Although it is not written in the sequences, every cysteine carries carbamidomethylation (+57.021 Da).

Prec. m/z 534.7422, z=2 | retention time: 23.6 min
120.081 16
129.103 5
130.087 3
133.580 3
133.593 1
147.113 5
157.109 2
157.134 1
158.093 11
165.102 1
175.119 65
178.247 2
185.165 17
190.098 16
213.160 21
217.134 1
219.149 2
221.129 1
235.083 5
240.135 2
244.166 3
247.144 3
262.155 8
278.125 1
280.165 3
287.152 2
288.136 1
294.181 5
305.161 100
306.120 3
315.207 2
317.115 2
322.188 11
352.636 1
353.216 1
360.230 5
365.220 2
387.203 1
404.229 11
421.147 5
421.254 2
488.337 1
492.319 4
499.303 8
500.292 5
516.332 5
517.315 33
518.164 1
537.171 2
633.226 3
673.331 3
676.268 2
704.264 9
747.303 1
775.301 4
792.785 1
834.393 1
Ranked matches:
1. HD[-18.0106]ADDPAAFK (70%)
2. other (30%)
Observed mass: 1067.470 Da
Peak annotations:
* 120.081 = F immonium
* 129.103 = y1-H2O
* 130.087 = y1-NH3
* 147.113 = y1
* 235.083 = b2
* 278.125 = a3
* 294.181 = y2
* 306.120 = b3
* 317.115 = b6(2+)
* 352.636 = b7(2+)
* 365.220 = y3
* 421.147 = b4
* 518.164 = b5-H2O
* 633.226 = b6
* 676.268 = a7
* 704.264 = b7
* 747.303 = a8
* 775.301 = b8
* 834.393 = y8

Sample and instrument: Sample species: Moorella thermoacetica ATCC 39073. Sample conditions: strain: ATCC 39073. The sample was digested using trypsin. Recorded with HCD fragmentation (instrument: Orbitrap Fusion Lumos).